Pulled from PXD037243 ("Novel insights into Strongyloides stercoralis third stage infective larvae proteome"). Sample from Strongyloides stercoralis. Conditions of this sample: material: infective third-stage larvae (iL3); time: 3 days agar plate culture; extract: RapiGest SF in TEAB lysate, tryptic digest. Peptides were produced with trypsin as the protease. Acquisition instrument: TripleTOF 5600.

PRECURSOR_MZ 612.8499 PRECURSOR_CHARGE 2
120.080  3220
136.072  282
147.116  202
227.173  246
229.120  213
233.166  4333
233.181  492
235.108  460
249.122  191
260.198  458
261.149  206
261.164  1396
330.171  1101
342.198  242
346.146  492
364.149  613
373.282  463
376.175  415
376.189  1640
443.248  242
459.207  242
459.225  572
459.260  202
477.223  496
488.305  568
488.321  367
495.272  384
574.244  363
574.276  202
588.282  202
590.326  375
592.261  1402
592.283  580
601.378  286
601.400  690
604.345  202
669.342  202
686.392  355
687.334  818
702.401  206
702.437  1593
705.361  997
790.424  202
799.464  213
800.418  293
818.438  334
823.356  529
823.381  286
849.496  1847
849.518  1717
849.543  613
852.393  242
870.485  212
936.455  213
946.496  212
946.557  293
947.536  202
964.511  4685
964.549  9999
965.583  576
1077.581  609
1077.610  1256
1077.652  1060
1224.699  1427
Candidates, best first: {"FLDFTLDILK": "high"}
Formula: C60H93N11O16
Theoretical neutral mass: 1223.6802 Da
Error: +4.1 ppm
Bonds covered: 9 of 9
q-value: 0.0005
Precursor neutral mass: 1223.685 Da
Fragment assignments:
- y1, 147.12
- y2, 260.20
- y3, 373.28
- y4, 488.31
- y5, 601.40
- y6, 702.44
- y7, 849.52
- y8, 964.55
- y9, 1077.61
- b2, 261.16
- b3, 376.19
- a2, 233.17
- prec-NH3^2, 604.35
- prec, 1224.70
- int. LD, 229.12
- int. TLD, 330.17
- F immonium, 120.08